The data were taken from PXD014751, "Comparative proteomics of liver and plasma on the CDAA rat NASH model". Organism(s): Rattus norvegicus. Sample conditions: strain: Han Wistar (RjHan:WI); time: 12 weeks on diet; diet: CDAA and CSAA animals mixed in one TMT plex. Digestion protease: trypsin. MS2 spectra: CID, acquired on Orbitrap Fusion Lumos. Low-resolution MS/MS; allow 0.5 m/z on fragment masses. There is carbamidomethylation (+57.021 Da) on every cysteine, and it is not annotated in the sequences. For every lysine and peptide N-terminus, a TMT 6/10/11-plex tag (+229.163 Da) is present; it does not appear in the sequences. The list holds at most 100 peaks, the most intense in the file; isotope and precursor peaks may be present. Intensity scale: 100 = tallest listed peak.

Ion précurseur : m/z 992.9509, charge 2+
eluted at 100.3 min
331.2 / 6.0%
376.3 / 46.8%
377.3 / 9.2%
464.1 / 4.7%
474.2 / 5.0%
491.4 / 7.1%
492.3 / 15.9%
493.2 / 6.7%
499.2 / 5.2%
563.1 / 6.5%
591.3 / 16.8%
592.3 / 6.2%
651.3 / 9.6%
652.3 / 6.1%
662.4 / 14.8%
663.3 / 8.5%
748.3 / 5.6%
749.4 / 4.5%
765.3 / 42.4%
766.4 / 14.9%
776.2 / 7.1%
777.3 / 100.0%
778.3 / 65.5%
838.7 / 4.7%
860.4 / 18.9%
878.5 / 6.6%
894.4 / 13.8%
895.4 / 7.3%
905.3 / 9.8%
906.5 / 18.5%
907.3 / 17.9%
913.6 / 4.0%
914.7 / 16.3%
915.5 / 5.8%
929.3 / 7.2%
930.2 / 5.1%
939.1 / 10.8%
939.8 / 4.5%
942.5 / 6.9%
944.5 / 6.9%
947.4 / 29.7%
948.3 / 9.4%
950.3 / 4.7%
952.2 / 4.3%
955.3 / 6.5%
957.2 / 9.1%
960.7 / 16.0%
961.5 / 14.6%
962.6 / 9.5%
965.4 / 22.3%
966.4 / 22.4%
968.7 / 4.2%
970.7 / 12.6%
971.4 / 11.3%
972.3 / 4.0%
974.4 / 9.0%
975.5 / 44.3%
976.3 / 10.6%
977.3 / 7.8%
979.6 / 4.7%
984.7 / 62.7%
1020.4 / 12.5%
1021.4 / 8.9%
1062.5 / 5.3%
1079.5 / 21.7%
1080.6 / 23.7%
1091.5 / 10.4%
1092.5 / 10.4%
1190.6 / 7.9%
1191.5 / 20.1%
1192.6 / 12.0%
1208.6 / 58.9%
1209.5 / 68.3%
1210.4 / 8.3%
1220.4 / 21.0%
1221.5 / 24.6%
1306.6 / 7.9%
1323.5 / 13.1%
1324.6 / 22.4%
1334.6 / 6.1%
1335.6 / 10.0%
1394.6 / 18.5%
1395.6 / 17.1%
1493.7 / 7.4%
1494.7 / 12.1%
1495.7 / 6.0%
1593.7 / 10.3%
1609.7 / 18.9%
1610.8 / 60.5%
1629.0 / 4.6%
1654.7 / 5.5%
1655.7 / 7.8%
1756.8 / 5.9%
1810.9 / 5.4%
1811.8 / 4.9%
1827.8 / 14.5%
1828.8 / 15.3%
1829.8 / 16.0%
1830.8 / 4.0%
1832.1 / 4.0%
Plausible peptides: unknown
Neutral mass: 1983.887 Da